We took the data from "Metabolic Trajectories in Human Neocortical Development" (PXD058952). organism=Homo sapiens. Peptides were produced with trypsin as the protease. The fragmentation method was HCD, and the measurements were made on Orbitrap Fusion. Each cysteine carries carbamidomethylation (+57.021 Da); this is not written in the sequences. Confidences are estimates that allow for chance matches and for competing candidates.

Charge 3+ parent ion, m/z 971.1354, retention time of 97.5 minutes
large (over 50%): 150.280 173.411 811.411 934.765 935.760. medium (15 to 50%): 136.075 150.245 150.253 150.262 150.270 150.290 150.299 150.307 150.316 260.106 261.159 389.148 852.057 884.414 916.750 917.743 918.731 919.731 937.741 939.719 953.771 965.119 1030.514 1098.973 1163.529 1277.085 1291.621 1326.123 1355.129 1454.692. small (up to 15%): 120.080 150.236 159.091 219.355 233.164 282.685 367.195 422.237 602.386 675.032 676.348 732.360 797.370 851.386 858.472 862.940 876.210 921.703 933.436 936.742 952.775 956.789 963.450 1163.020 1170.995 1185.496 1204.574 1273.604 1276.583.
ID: no confident match
Measured neutral mass: 2910.384 Da